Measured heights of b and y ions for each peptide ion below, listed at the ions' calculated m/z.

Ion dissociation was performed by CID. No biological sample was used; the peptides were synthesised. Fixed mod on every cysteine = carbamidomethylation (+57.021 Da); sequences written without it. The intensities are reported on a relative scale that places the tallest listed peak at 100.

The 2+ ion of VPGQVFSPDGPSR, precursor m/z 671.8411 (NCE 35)
m/z: 359.204 | rel: 3 | label: y3; m/z: 382.208 | rel: 18 | label: b4; m/z: 416.225 | rel: 50 | label: y4; m/z: 481.277 | rel: 15 | label: b5; m/z: 531.252 | rel: 4 | label: y5; m/z: 545.270 | rel: 2 | label: y10²⁺; m/z: 573.781 | rel: 2 | label: y11²⁺; m/z: 622.307 | rel: 100 | label: y12²⁺;
m/z: 628.345 | rel: 26 | label: b6; m/z: 715.377 | rel: 31 | label: b7; m/z: 812.430 | rel: 2 | label: b8; m/z: 862.405 | rel: 68 | label: y8; m/z: 927.457 | rel: 40 | label: b9; m/z: 961.474 | rel: 30 | label: y9; m/z: 1089.532 | rel: 2 | label: y10; m/z: 1146.554 | rel: 17 | label: y11

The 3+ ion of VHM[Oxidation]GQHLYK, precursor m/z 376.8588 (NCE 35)
m/z: 147.113 | rel: 6 | label: y1; m/z: 221.099 | rel: 3 | label: b4²⁺; m/z: 237.135 | rel: 29 | label: b2; m/z: 280.663 | rel: 11 | label: y4²⁺; m/z: 285.129 | rel: 4 | label: b5²⁺; m/z: 310.176 | rel: 15 | label: y2; m/z: 344.692 | rel: 10 | label: y5²⁺; m/z: 353.658 | rel: 14 | label: b6²⁺;
m/z: 384.170 | rel: 2 | label: b3; m/z: 410.200 | rel: 20 | label: b7²⁺; m/z: 423.260 | rel: 13 | label: y3; m/z: 441.191 | rel: 3 | label: b4; m/z: 446.721 | rel: 100 | label: y7²⁺; m/z: 491.732 | rel: 19 | label: b8²⁺; m/z: 515.250 | rel: 59 | label: y8²⁺; m/z: 560.319 | rel: 6 | label: y4;
m/z: 569.250 | rel: 3 | label: b5; m/z: 706.309 | rel: 2 | label: b6

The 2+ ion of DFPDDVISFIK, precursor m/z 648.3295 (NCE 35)
m/z: 263.103 | rel: 4 | label: b2; m/z: 494.297 | rel: 4 | label: y4; m/z: 517.282 | rel: 100 | label: y9²⁺; m/z: 590.816 | rel: 1 | label: y10²⁺; m/z: 607.381 | rel: 3 | label: y5; m/z: 689.278 | rel: 1 | label: b6; m/z: 802.362 | rel: 3 | label: b7; m/z: 936.504 | rel: 2 | label: y8;
m/z: 1033.556 | rel: 24 | label: y9; m/z: 1149.546 | rel: 2 | label: b10

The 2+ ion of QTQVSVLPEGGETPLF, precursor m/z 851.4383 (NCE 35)
m/z: 376.223 | rel: 11 | label: y3; m/z: 457.241 | rel: 15 | label: b4; m/z: 477.271 | rel: 7 | label: y4; m/z: 544.273 | rel: 3 | label: b5; m/z: 606.313 | rel: 1 | label: y5; m/z: 643.341 | rel: 48 | label: b6; m/z: 663.335 | rel: 3 | label: y6; m/z: 720.356 | rel: 17 | label: y7;
m/z: 756.425 | rel: 87 | label: b7; m/z: 946.452 | rel: 100 | label: y9; m/z: 982.520 | rel: 5 | label: b9; m/z: 1039.542 | rel: 3 | label: b10; m/z: 1059.536 | rel: 72 | label: y10; m/z: 1096.563 | rel: 2 | label: b11; m/z: 1158.604 | rel: 3 | label: y11; m/z: 1225.606 | rel: 9 | label: b12;
m/z: 1245.636 | rel: 25 | label: y12; m/z: 1326.654 | rel: 22 | label: b13

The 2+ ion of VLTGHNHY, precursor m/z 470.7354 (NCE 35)
m/z: 182.081 | rel: 5 | label: y1; m/z: 213.160 | rel: 26 | label: b2; m/z: 285.625 | rel: 5 | label: y4²⁺; m/z: 314.207 | rel: 9 | label: b3; m/z: 319.140 | rel: 2 | label: y2; m/z: 364.659 | rel: 82 | label: y6²⁺; m/z: 371.229 | rel: 9 | label: b4; m/z: 380.198 | rel: 34 | label: b7²⁺;
m/z: 421.201 | rel: 34 | label: y7²⁺; m/z: 433.183 | rel: 9 | label: y3; m/z: 508.288 | rel: 5 | label: b5; m/z: 570.242 | rel: 7 | label: y4; m/z: 622.331 | rel: 2 | label: b6; m/z: 627.263 | rel: 21 | label: y5; m/z: 728.311 | rel: 100 | label: y6; m/z: 759.390 | rel: 12 | label: b7;
m/z: 841.395 | rel: 3 | label: y7

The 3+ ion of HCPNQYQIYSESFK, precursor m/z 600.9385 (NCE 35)
m/z: 255.100 | rel: 2 | label: b4²⁺; m/z: 294.181 | rel: 3 | label: y2; m/z: 298.097 | rel: 2 | label: b2; m/z: 319.129 | rel: 11 | label: b5²⁺; m/z: 380.679 | rel: 5 | label: y6²⁺; m/z: 381.213 | rel: 12 | label: y3; m/z: 400.661 | rel: 21 | label: b6²⁺; m/z: 437.221 | rel: 13 | label: y7²⁺;
m/z: 464.690 | rel: 41 | label: b7²⁺; m/z: 501.251 | rel: 18 | label: y8²⁺; m/z: 509.193 | rel: 4 | label: b4; m/z: 510.256 | rel: 9 | label: y4; m/z: 521.232 | rel: 100 | label: b8²⁺; m/z: 582.782 | rel: 7 | label: y9²⁺; m/z: 637.251 | rel: 40 | label: b5; m/z: 646.812 | rel: 15 | label: y10²⁺;
m/z: 703.833 | rel: 1 | label: y11²⁺; m/z: 710.801 | rel: 4 | label: b11²⁺; m/z: 754.317 | rel: 5 | label: b12²⁺; m/z: 760.351 | rel: 84 | label: y6; m/z: 800.314 | rel: 10 | label: b6; m/z: 827.851 | rel: 4 | label: b13²⁺; m/z: 873.435 | rel: 41 | label: y7; m/z: 928.373 | rel: 21 | label: b7;
m/z: 1001.494 | rel: 23 | label: y8; m/z: 1041.457 | rel: 4 | label: b8; m/z: 1164.557 | rel: 2 | label: y9

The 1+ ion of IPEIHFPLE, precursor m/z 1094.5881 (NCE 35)
m/z: 340.187 | rel: 3 | label: b3; m/z: 358.197 | rel: 2 | label: y3; m/z: 505.266 | rel: 6 | label: y4; m/z: 590.330 | rel: 10 | label: b5; m/z: 642.325 | rel: 10 | label: y5; m/z: 737.398 | rel: 100 | label: b6; m/z: 755.409 | rel: 8 | label: y6; m/z: 834.451 | rel: 4 | label: b7;
m/z: 884.451 | rel: 3 | label: y7; m/z: 947.535 | rel: 11 | label: b8; m/z: 981.504 | rel: 4 | label: y8

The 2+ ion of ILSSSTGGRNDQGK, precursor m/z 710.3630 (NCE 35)
m/z: 204.134 | rel: 1 | label: y2; m/z: 227.175 | rel: 6 | label: b2; m/z: 314.207 | rel: 17 | label: b3; m/z: 332.193 | rel: 24 | label: y3; m/z: 430.235 | rel: 1 | label: b9²⁺; m/z: 447.220 | rel: 3 | label: y4; m/z: 466.731 | rel: 3 | label: y9²⁺; m/z: 510.247 | rel: 5 | label: y10²⁺;
m/z: 544.770 | rel: 4 | label: b11²⁺; m/z: 553.763 | rel: 20 | label: y11²⁺; m/z: 561.263 | rel: 6 | label: y5; m/z: 589.319 | rel: 5 | label: b6; m/z: 597.279 | rel: 100 | label: y12²⁺; m/z: 637.310 | rel: 3 | label: b13²⁺; m/z: 646.341 | rel: 4 | label: b7; m/z: 653.821 | rel: 33 | label: y13²⁺;
m/z: 703.362 | rel: 3 | label: b8; m/z: 717.364 | rel: 1 | label: y6; m/z: 774.385 | rel: 9 | label: y7; m/z: 831.407 | rel: 30 | label: y8; m/z: 859.463 | rel: 7 | label: b9; m/z: 932.454 | rel: 20 | label: y9; m/z: 973.506 | rel: 5 | label: b10; m/z: 1019.486 | rel: 13 | label: y10;
m/z: 1088.533 | rel: 80 | label: b11; m/z: 1106.518 | rel: 9 | label: y11; m/z: 1193.551 | rel: 30 | label: y12; m/z: 1216.592 | rel: 14 | label: b12; m/z: 1273.613 | rel: 7 | label: b13

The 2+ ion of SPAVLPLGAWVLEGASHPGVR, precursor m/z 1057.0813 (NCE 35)
m/z: 355.198 | rel: 4 | label: b4; m/z: 428.262 | rel: 14 | label: y4; m/z: 468.282 | rel: 8 | label: b5; m/z: 565.320 | rel: 6 | label: y5; m/z: 652.353 | rel: 8 | label: y6; m/z: 678.419 | rel: 2 | label: b7; m/z: 718.376 | rel: 2 | label: y14²⁺; m/z: 723.390 | rel: 4 | label: y7;
m/z: 735.440 | rel: 2 | label: b8; m/z: 780.411 | rel: 23 | label: y8; m/z: 806.477 | rel: 5 | label: b9; m/z: 823.444 | rel: 35 | label: y16²⁺; m/z: 879.986 | rel: 21 | label: y17²⁺; m/z: 909.454 | rel: 13 | label: y9; m/z: 929.520 | rel: 9 | label: y18²⁺; m/z: 965.039 | rel: 10 | label: y19²⁺;
m/z: 992.556 | rel: 5 | label: b10; m/z: 1013.565 | rel: 1 | label: y20²⁺; m/z: 1022.538 | rel: 20 | label: y10; m/z: 1091.625 | rel: 6 | label: b11; m/z: 1121.606 | rel: 15 | label: y11; m/z: 1204.709 | rel: 5 | label: b12; m/z: 1307.686 | rel: 22 | label: y12; m/z: 1333.751 | rel: 8 | label: b13;
m/z: 1378.723 | rel: 10 | label: y13; m/z: 1390.773 | rel: 1 | label: b14; m/z: 1435.744 | rel: 20 | label: y14; m/z: 1461.810 | rel: 4 | label: b15; m/z: 1548.828 | rel: 7 | label: y15; m/z: 1645.881 | rel: 100 | label: y16; m/z: 1685.901 | rel: 19 | label: b17; m/z: 1758.965 | rel: 13 | label: y17;
m/z: 1858.033 | rel: 1 | label: y18; m/z: 1939.044 | rel: 3 | label: b20

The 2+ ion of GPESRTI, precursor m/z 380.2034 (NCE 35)
m/z: 132.102 | rel: 7 | label: y1; m/z: 155.081 | rel: 24 | label: b2; m/z: 233.150 | rel: 5 | label: y2; m/z: 284.124 | rel: 20 | label: b3; m/z: 303.166 | rel: 2 | label: y5²⁺; m/z: 314.656 | rel: 17 | label: b6²⁺; m/z: 351.693 | rel: 28 | label: y6²⁺; m/z: 371.156 | rel: 100 | label: b4;
m/z: 389.251 | rel: 9 | label: y3; m/z: 476.283 | rel: 50 | label: y4; m/z: 527.257 | rel: 8 | label: b5; m/z: 605.325 | rel: 45 | label: y5; m/z: 628.305 | rel: 14 | label: b6

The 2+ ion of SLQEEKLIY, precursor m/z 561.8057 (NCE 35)
m/z: 182.081 | rel: 30 | label: y1; m/z: 201.123 | rel: 2 | label: b2; m/z: 295.165 | rel: 11 | label: y2; m/z: 329.182 | rel: 2 | label: b3; m/z: 358.185 | rel: 13 | label: b6²⁺; m/z: 408.249 | rel: 2 | label: y3; m/z: 414.727 | rel: 10 | label: b7²⁺; m/z: 461.748 | rel: 31 | label: y7²⁺;
m/z: 471.269 | rel: 42 | label: b8²⁺; m/z: 518.290 | rel: 2 | label: y8²⁺; m/z: 536.344 | rel: 2 | label: y4; m/z: 587.267 | rel: 3 | label: b5; m/z: 665.387 | rel: 3 | label: y5; m/z: 715.362 | rel: 4 | label: b6; m/z: 794.429 | rel: 10 | label: y6; m/z: 828.446 | rel: 36 | label: b7;
m/z: 922.488 | rel: 7 | label: y7; m/z: 941.530 | rel: 100 | label: b8

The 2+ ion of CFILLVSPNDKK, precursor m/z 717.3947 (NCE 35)
m/z: 275.208 | rel: 9 | label: y2; m/z: 308.106 | rel: 21 | label: b2; m/z: 390.235 | rel: 1 | label: y3; m/z: 421.190 | rel: 53 | label: b3; m/z: 450.761 | rel: 1 | label: y8²⁺; m/z: 504.278 | rel: 3 | label: y4; m/z: 507.303 | rel: 2 | label: y9²⁺; m/z: 534.274 | rel: 28 | label: b4;
m/z: 563.845 | rel: 7 | label: y10²⁺; m/z: 601.330 | rel: 28 | label: y5; m/z: 637.379 | rel: 3 | label: y11²⁺; m/z: 644.342 | rel: 2 | label: b11²⁺; m/z: 647.359 | rel: 28 | label: b5; m/z: 688.362 | rel: 100 | label: y6; m/z: 746.427 | rel: 23 | label: b6; m/z: 787.431 | rel: 78 | label: y7;
m/z: 833.459 | rel: 9 | label: b7; m/z: 900.515 | rel: 59 | label: y8; m/z: 930.512 | rel: 1 | label: b8; m/z: 1013.599 | rel: 60 | label: y9; m/z: 1126.683 | rel: 23 | label: y10; m/z: 1159.582 | rel: 7 | label: b10; m/z: 1287.677 | rel: 5 | label: b11

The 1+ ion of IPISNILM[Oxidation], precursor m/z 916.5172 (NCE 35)
m/z: 279.137 | rel: 4 | label: y2; m/z: 324.228 | rel: 3 | label: b3; m/z: 392.221 | rel: 3 | label: y3; m/z: 411.260 | rel: 6 | label: b4; m/z: 506.264 | rel: 10 | label: y4; m/z: 525.303 | rel: 43 | label: b5; m/z: 593.296 | rel: 22 | label: y5; m/z: 638.387 | rel: 100 | label: b6;
m/z: 706.380 | rel: 7 | label: y6; m/z: 751.471 | rel: 50 | label: b7; m/z: 803.433 | rel: 16 | label: y7

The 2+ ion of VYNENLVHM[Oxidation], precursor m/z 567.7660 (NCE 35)
m/z: 166.053 | rel: 2 | label: y1; m/z: 263.139 | rel: 27 | label: b2; m/z: 303.112 | rel: 36 | label: y2; m/z: 377.182 | rel: 8 | label: b3; m/z: 402.181 | rel: 36 | label: y3; m/z: 436.700 | rel: 14 | label: y7²⁺; m/z: 485.243 | rel: 1 | label: b8²⁺; m/z: 506.225 | rel: 11 | label: b4;
m/z: 515.265 | rel: 18 | label: y4; m/z: 518.232 | rel: 24 | label: y8²⁺; m/z: 620.267 | rel: 6 | label: b5; m/z: 629.308 | rel: 28 | label: y5; m/z: 733.352 | rel: 13 | label: b6; m/z: 758.350 | rel: 20 | label: y6; m/z: 832.420 | rel: 12 | label: b7; m/z: 872.393 | rel: 100 | label: y7;
m/z: 969.479 | rel: 7 | label: b8; m/z: 1035.456 | rel: 5 | label: y8